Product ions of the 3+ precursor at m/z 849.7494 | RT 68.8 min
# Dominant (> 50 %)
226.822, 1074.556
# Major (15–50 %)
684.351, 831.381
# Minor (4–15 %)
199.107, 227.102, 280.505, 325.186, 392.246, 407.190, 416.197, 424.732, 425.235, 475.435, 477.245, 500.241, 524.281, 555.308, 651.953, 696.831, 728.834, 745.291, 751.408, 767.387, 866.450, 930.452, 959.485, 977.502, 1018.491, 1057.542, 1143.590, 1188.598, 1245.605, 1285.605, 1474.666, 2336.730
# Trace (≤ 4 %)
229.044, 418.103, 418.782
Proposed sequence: [TMTpro]-SYEM[Oxidation]VSLDNNPEPAGVFTTR
Confidence: 99%
Modifications: a TMTpro tag on the N-terminus and oxidation on M4
Bonds covered: 12 of 19
Protein's organism: Bdellovibrio bacteriovorus
Observed mass: 2546.226 Da
What each peak is: {"199.11": "internal-PE-CO", "227.10": "internal-PE", "325.19": "internal-PAGV", "392.25": "b1", "424.73": "y8^2+", "524.28": "y4", "555.31": "b2", "684.35": "b3", "751.41": "y7", "767.39": "b4-CH4SO", "831.38": "b4", "866.45": "b5-CH4SO", "930.45": "b5", "959.49": "y9-H2O", "977.50": "y9", "1074.56": "y10", "1188.60": "y11", "1245.61": "b8", "1285.61": "y12-NH3"}

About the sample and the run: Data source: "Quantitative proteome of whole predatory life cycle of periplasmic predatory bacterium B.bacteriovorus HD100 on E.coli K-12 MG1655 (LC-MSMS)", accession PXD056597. The sample was sourced from Bdellovibrio bacteriovorus HD100. Conditions of this sample: strain: HD100 and K-12 MG1655; material: cell pellet; genotype: wild type; medium: Ca/HEPES buffer. Protease: trypsin. Instrument of acquisition: Orbitrap Fusion Lumos.